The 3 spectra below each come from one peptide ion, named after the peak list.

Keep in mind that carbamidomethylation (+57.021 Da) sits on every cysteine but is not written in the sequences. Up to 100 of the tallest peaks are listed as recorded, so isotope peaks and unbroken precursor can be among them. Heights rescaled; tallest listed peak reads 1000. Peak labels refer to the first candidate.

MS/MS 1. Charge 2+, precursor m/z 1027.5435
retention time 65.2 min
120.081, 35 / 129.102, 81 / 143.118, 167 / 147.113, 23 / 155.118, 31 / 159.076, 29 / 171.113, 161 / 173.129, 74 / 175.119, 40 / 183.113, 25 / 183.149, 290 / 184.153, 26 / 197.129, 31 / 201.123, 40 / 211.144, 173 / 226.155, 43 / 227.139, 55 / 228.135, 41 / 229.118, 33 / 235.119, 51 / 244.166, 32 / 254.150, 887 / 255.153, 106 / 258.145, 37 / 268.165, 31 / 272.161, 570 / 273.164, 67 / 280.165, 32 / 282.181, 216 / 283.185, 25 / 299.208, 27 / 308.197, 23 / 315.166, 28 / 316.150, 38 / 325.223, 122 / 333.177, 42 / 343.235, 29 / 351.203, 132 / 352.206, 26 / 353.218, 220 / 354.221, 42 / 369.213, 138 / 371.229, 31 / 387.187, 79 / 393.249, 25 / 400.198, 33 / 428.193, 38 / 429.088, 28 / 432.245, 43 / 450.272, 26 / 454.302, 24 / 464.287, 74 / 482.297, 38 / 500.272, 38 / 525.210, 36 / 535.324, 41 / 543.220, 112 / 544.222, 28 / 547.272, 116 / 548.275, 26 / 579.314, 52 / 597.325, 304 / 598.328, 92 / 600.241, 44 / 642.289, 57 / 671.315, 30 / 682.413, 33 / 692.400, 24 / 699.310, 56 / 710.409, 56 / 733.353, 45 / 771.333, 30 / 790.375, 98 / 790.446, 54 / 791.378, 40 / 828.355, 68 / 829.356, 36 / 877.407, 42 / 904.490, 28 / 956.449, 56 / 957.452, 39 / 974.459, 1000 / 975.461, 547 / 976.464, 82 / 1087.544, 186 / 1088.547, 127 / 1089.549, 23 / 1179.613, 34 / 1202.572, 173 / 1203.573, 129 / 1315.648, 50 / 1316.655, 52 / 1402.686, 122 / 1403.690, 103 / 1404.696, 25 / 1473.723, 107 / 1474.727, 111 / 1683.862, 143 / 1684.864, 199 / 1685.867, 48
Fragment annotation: 143.118 a2 | 159.076 internal AS | 171.113 b2 | 173.129 internal TV-CO | 183.113 internal TV-H2O | 183.149 internal PI-CO | 184.153 internal PI-CO isotope | 197.129 internal VP | 201.123 internal TV | 211.144 internal PI | 229.118 internal ID | 244.166 a3 | 254.150 b3-H2O | 255.153 b3-H2O isotope | 258.145 internal EK | 272.161 b3 | 273.164 b3 isotope | 282.181 internal PIA | 283.185 internal PIA isotope | 315.166 y3-H2O | 316.150 y3-NH3 | 333.177 y3 | 343.235 a4 | 353.218 b4-H2O | 354.221 b4-H2O isotope | 369.213 internal PIAS | 371.229 b4 | 387.187 internal ASID | 428.193 internal PSGW | 432.245 y4 | 450.272 b5-H2O | 482.297 internal PIASI | 543.220 internal PSGWD | 544.222 internal PSGWD isotope | 547.272 y5 | 548.275 y5 isotope | 597.325 internal PIASID | 598.328 internal PIASID isotope | 642.289 internal PSGWDV | 733.353 y6 | 790.375 y7 | 791.378 y7 isotope | 877.407 y8 | 956.449 y9-H2O | 957.452 y9-H2O isotope | 974.459 y9 | 975.461 y9 isotope | 976.464 y9 2nd isotope | 1087.544 y10 | 1088.547 y10 isotope | 1089.549 y10 2nd isotope | 1202.572 y11 | 1203.573 y11 isotope | 1315.648 y12 | 1316.655 y12 isotope | 1402.686 y13 | 1403.690 y13 isotope | 1404.696 y13 2nd isotope | 1473.723 y14 | 1474.727 y14 isotope | 1683.862 y16 | 1684.864 y16 isotope | 1685.867 y16 2nd isotope
Proposed peptide: GLTVPIASIDIPSGWDVEKG [secure, 99%]

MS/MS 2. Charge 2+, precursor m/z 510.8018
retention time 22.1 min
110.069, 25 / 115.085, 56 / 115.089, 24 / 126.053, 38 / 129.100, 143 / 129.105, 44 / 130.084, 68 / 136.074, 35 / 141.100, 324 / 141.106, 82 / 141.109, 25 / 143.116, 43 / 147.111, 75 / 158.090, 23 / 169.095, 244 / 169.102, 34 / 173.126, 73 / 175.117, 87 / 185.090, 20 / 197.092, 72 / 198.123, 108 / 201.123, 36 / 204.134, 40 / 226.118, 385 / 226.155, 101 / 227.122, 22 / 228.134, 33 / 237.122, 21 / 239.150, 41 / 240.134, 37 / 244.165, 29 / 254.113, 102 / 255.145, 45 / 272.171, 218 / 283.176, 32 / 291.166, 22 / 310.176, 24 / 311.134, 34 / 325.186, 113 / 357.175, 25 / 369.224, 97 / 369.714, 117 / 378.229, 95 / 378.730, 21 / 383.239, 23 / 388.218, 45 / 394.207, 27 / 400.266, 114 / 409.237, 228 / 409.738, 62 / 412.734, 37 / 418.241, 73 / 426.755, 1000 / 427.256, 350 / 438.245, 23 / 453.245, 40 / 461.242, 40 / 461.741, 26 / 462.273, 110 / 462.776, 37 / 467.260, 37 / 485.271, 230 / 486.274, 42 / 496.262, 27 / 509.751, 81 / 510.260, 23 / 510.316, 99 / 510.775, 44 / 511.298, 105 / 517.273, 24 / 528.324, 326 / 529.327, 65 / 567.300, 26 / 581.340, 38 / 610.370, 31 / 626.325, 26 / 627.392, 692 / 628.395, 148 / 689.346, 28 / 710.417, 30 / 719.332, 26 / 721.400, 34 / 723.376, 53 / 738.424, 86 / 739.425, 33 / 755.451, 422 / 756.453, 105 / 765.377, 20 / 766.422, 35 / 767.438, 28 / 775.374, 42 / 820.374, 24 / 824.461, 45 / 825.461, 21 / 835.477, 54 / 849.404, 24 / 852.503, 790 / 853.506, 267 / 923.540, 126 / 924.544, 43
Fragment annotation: 141.100 a2 | 158.090 y1-NH3 | 169.095 b2 | 175.117 y1 | 198.123 internal PQ-CO | 226.118 internal PQ | 226.155 internal KP | 227.122 internal PQ isotope | 228.134 internal QV | 255.145 y2-NH3 | 272.171 y2 | 325.186 internal PQV | 369.714 y6-NH3²⁺ | 378.229 y6²⁺ | 378.730 y6²⁺ isotope | 383.239 y3-NH3 | 394.207 b4 | 400.266 y3 | 418.241 y7-NH3²⁺ | 426.755 y7²⁺ | 427.256 y7²⁺ isotope | 453.245 internal PQVQ | 462.273 y8²⁺ | 462.776 y8²⁺ isotope | 510.316 y4-H2O | 528.324 y4 | 529.327 y4 isotope | 581.340 internal PQVQK | 610.370 y5-NH3 | 627.392 y5 | 628.395 y5 isotope | 738.424 y6-NH3 | 739.425 y6-NH3 isotope | 755.451 y6 | 756.453 y6 isotope | 835.477 y7-NH3 | 852.503 y7 | 853.506 y7 isotope | 923.540 y8 | 924.544 y8 isotope
Proposed peptide: PAPQVQKPR [secure, 99%]

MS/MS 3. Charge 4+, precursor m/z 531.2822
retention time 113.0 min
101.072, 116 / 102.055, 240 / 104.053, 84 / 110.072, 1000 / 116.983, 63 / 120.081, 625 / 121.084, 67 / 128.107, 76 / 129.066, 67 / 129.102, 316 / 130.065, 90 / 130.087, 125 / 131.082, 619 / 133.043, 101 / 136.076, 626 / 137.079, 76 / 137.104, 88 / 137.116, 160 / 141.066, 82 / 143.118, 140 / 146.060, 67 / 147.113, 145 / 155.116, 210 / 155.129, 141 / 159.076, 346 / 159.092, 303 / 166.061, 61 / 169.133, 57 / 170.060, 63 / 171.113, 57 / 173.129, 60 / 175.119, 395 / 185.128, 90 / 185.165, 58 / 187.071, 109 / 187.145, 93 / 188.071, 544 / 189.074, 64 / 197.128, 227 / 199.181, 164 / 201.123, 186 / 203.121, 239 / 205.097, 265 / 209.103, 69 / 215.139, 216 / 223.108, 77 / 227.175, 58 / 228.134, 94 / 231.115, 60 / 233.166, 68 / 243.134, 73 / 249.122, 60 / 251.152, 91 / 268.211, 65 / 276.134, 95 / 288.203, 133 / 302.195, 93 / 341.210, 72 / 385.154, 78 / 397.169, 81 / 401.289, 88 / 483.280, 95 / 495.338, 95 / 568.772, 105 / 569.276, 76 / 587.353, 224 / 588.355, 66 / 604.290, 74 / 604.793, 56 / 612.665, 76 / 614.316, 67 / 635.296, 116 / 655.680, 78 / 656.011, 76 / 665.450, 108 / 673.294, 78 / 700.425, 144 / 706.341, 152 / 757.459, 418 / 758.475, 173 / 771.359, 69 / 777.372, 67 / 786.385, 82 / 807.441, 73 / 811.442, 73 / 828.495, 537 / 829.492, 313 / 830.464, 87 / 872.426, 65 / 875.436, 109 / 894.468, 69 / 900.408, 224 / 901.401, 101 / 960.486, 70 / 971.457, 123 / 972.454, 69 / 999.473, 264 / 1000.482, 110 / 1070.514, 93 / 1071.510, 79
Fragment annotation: 101.072 imm(Q) | 102.055 imm(E) | 110.072 imm(H) | 131.082 a2 | 141.066 b2-H2O | 159.076 b2 | 175.119 y1 | 228.134 internal GLG | 288.203 y2 | 401.289 y3 | 483.280 y9²⁺ | 587.353 y5 | 588.355 y5 isotope | 757.459 y7 | 828.495 y8 | 829.492 y8 isotope
Proposed peptide: SAEQLRDEEVHAGLGELLR [secure, 99%]

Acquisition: The sample comes from Homo sapiens. Fragment ions were generated by HCD.